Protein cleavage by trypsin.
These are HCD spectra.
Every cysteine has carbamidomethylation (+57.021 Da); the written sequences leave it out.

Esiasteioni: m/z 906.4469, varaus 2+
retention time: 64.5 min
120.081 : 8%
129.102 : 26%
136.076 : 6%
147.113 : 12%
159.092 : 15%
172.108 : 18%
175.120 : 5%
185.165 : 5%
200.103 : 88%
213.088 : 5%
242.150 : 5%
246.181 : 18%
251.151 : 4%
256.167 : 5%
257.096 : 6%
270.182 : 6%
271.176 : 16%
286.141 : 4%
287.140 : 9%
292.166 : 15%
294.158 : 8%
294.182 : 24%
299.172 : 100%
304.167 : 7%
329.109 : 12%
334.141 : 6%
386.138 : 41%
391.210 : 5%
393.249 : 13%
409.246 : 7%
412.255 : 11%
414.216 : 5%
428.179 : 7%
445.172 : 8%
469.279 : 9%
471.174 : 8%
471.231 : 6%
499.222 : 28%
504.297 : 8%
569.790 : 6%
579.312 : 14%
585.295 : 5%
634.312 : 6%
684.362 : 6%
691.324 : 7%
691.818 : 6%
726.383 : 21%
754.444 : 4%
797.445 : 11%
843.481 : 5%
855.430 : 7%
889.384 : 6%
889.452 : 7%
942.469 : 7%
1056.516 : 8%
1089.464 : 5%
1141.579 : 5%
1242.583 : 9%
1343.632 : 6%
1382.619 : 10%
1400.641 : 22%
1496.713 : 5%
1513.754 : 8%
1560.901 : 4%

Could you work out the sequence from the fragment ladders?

In neutral form, the 2+ precursor at m/z 906.4469 has a mass of 1810.879 Da.

y series, C-terminal end first, starting from the mass of water plus a proton (19.018):
y1 147.113: +128.095 = K
y2 294.182: +147.069 = F
y3 393.249: +99.067 = V
y 579.312: +186.063 = a mass that would fit W, or A + D, or E + G
y 726.383: +147.071 = F
y 855.430: +129.047 = E
y 942.469: +87.039 = S
y 1056.516: +114.047 = N
y 1242.583: +186.067 = a mass that would fit W, or A + D, or E + G
y 1343.632: +101.049 = T
y 1400.641: +57.009 = G
From the last y ion to the intact peptide (MH+): 411.25 = an unread stretch

Here is the b series, read from the N-terminus and starting from a proton (1.007):
b2 200.103: +199.096 = a mass that would fit A + Q
b3 299.172: +99.069 = V
b4 412.255: +113.083 = L/I
b5 469.279: +57.024 = G

So far the sequence reads [199.096 Da]VLGT[186.067 Da]NSEF[186.063 Da]VFK, with masses in place of the unread parts. L = Leu or Ile.

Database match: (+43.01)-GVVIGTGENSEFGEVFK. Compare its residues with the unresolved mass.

(+43.01)-GV weighs 199.096, for the gap of 199.096.
GE weighs 186.064, for the gap of 186.067.
GE weighs 186.064, for the gap of 186.063.
Peptide mass: 1810.874 Da (calculated).

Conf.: almost certain, 99%
Fragment assignments: {"299.172": "b3", "200.103": "b2", "129.102": "y1-H2O", "294.182": "y2", "1400.641": "y13", "726.383": "y6", "172.108": "a2", "271.176": "a3", "579.312": "y5", "393.249": "y3", "147.113": "y1", "412.255": "b4", "1382.619": "y13-H2O", "1242.583": "y11", "469.279": "b5", "1056.516": "y9", "120.081": "imm F", "942.469": "y8", "855.430": "y7", "334.141": "internal EFG", "691.818": "y13-H2O(2+)", "1343.632": "y12", "270.182": "internal VIG", "1496.713": "y14-NH3", "286.141": "internal GEV"}